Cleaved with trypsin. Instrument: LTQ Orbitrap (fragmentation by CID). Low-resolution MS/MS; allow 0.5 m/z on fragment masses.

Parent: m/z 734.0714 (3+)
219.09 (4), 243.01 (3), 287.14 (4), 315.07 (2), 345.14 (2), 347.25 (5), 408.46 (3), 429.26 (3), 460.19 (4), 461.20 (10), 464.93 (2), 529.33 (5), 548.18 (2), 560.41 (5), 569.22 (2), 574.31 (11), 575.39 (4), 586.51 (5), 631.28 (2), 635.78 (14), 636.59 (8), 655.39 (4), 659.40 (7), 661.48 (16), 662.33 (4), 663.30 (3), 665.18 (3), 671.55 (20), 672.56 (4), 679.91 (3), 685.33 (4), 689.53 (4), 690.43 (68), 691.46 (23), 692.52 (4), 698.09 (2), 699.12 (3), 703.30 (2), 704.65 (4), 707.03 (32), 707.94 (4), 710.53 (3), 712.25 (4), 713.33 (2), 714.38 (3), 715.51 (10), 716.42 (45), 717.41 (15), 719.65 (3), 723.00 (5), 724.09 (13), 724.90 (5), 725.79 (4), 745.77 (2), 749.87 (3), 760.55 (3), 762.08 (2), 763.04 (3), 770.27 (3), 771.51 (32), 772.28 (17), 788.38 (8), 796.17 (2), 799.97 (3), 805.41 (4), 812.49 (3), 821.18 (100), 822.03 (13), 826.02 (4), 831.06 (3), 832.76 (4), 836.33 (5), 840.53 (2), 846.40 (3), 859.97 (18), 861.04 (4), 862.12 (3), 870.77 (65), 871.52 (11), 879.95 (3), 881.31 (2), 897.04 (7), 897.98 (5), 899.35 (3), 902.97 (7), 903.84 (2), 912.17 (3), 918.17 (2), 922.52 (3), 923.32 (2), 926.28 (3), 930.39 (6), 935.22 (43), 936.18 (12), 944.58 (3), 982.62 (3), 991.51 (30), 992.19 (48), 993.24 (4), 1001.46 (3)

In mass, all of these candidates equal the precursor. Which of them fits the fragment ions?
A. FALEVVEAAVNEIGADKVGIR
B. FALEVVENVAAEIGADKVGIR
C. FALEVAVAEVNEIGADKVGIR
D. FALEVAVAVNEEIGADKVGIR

A, peptide FALEVVEAAVNEIGADKVGIR.

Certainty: 0.99
Identified fragments: 821.18: y16++ | 870.77: y17++ | 935.22: y18++ | 707.03: y14++ | 771.51: y15++ | 991.51: y19++ | 671.55: y13++ | 661.48: y19+++ | 635.78: y12++ | 461.20: b4 | 788.38: b7 | 659.40: b6 | 560.41: b5 | 219.09: b2 | 345.14: y3